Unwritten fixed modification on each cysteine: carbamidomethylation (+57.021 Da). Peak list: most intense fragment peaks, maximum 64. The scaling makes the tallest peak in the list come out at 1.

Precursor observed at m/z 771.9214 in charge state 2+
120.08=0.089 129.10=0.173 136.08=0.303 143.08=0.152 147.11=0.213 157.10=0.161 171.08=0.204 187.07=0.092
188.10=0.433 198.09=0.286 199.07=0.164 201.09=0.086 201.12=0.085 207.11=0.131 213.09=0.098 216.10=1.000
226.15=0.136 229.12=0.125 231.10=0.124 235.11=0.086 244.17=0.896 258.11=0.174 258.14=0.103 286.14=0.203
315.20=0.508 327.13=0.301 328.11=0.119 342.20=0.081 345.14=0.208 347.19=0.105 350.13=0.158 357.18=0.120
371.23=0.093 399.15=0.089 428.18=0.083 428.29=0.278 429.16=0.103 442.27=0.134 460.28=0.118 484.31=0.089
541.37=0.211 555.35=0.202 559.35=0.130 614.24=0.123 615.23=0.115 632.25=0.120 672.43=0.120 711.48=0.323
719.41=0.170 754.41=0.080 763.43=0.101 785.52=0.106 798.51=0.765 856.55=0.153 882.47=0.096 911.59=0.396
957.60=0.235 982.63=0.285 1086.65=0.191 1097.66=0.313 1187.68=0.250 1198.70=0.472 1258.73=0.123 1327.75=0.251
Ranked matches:
1) NTETDALSGIILAPK (0.99)
Precursor error: -1.2 ppm; Intensity explained: 66%; Bond coverage: 12 of 14; Protein: AAA+ ATPase domain-containing protein (PSYICH_LOCUS5136, A0A9P0CT69); Residues: 315-329; Taxon: Psylliodes chrysocephalus; Precursor neutral mass: 1541.828 Da; Residues the ladder does not order: N1-T2, G9-I10
Fragment assignments: 147.11 is y1, 244.17 is y2, 315.20 is y3, 428.29 is y4, 541.37 is y5, 711.48 is y7, 798.51 is y8, 911.59 is y9, 982.63 is y10, 1097.66 is y11, 1198.70 is y12, 1327.75 is y13, 216.10 is b2, 345.14 is b3, 632.25 is b6, 129.10 is y1-H2O, 226.15 is y2-H2O, 198.09 is b2-H2O, 199.07 is b2-NH3, 327.13 is b3-H2O, 328.11 is b3-NH3, 428.18 is b4-H2O, 429.16 is b4-NH3, 614.24 is b6-H2O, 615.23 is b6-NH3, 188.10 is a2, 187.07 is int DA, 201.12 is int LS, 213.09 is int TE-H2O, 231.10 is int TE, 258.14 is int LSG, 371.23 is int LSGI
Probable second peptide in the scan: VGEATETALIVLAEK, 2+, precursor 772.43. Ions: 157.10 is b2, 286.14 is b3, 347.19 is y3, 357.18 is b4, 460.28 is y4, 559.35 is y5, 672.43 is y6, 856.55 is y8, 957.60 is y9, 1086.65 is y10, 1187.68 is y11, 1258.73 is y12

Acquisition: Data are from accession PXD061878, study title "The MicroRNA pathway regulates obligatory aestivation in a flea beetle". Derived from Psylliodes chrysocephalus. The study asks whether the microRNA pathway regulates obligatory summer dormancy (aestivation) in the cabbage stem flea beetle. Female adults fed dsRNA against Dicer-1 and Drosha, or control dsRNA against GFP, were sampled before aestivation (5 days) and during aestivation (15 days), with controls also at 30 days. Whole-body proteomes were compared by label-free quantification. Conditions of this sample: material: whole body, adult females (pool of 4). The peptides come from proteins digested with trypsin. Recorded with HCD fragmentation (instrument: Q Exactive).